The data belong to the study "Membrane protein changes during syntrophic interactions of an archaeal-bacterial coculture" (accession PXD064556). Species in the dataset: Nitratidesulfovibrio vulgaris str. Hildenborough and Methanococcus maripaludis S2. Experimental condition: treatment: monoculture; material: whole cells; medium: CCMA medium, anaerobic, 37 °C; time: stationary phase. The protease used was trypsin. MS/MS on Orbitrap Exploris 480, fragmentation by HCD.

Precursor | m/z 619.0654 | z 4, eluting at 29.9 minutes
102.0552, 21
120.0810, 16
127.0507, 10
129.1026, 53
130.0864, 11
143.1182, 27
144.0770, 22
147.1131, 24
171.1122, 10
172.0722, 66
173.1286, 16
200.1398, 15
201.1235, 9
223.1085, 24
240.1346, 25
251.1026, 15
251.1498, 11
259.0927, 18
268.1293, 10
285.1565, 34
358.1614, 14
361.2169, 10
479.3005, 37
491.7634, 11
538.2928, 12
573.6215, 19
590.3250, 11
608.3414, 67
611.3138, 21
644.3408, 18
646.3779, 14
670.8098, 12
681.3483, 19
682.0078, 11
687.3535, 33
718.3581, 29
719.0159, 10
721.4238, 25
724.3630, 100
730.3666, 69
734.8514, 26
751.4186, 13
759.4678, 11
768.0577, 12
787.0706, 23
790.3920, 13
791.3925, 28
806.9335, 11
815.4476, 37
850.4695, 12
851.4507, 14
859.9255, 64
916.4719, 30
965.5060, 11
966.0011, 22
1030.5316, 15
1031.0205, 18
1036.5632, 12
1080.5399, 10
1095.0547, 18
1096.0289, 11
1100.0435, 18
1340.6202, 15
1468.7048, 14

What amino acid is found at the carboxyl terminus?
Residue: lysine (K).

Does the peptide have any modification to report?
No.

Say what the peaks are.
147.1131 y1+, 479.3005 y4+, 608.3414 y5+, 721.4238 y6+, 361.2169 y6++, 850.4695 y7+, 965.5060 y8+, 1080.5399 y9+, 1340.6202 y11+, 670.8098 y11++, 1468.7048 y12+, 734.8514 y12++, 791.3925 y13++, 859.9255 y14++, 573.6215 y14+++, 916.4719 y15++, 611.3138 y15+++, 966.0011 y16++, 644.3408 y16+++, 1030.5316 y17++, 687.3535 y17+++, 1095.0547 y18++, 730.3666 y18+++, 768.0577 y19+++, 787.0706 y20+++, 172.0722 b2+, 285.1565 b3+, 129.1026 y1-H2O+, 130.0864 y1-NH3+, 590.3250 y5-H2O+, 268.1293 b3-NH3+, 144.0770 a2+, 143.1182 internal-GI-CO, 171.1122 internal-GI, 251.1498 internal-IH, 259.0927 internal-EE, 358.1614 internal-EEV, 102.0552 immonium E, 120.0810 immonium F

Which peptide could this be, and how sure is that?
NGIEEVIHIKMEDDEIEGFKK
Certainty: 99%

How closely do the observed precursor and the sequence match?
Using the theoretical m/z of 619.0624, one obtains an error of +4.8 ppm.

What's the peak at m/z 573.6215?
m/z 573.6215 is identified as y14+++, representing the last 14 residues (HIKMEDDEIEGFKK), charge 3+.

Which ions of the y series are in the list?
y1, y4, y5, y6, y7, y8, y9, y11, y12, y13, y14, y15, y16, y17, y18, y19 and y20.

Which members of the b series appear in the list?
b2 and b3.